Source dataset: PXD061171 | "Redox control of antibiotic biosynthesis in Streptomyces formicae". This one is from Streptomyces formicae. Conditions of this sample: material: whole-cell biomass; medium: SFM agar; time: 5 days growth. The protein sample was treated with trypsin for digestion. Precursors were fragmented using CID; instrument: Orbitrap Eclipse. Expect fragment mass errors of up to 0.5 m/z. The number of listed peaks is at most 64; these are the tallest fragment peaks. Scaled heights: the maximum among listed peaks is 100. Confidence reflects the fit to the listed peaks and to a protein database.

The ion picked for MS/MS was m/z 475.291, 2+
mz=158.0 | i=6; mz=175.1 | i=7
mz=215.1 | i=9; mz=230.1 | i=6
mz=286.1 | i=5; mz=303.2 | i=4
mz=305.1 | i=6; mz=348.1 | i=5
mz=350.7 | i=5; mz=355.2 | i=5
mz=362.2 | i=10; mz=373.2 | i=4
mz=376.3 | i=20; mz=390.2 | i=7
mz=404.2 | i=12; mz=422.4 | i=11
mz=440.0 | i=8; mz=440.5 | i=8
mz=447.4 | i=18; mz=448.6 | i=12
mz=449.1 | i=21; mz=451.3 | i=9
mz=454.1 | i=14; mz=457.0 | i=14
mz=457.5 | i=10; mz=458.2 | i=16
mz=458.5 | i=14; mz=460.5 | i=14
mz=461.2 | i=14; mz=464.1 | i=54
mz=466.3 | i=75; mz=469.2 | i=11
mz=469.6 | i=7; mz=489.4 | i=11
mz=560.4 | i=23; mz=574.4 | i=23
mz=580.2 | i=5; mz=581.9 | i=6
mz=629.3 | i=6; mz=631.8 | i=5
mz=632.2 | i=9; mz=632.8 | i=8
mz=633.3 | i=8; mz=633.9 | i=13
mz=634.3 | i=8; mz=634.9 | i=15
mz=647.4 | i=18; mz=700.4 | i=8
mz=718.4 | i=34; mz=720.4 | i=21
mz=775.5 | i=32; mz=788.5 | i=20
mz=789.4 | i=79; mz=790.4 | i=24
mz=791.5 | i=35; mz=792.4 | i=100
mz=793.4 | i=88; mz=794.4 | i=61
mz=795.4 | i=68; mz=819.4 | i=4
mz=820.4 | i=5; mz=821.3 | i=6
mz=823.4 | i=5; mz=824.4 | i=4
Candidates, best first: {"[TMTpro]-ALASAGR": "near certain"}
Modifications: a TMTpro tag on the N-terminus
Chemical formula: C34[13C]7H73N11[15N]2O12
Theoretical neutral mass: 948.5677 Da
Share of listed intensity explained: 25%
Bonds covered: 6 of 6
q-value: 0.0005
Stretches of unproven order: none
Explained peaks: 175.1 y1, 303.2 y3, 390.2 y4, 461.2 y5, 574.4 y6, 376.3 b1, 489.4 b2, 560.4 b3, 647.4 b4, 718.4 b5, 775.5 b6, 158.0 y1-NH3, 215.1 y2-NH3, 286.1 y3-NH3, 373.2 y4-NH3, 700.4 b5-H2O, 466.3 precursor-H2O++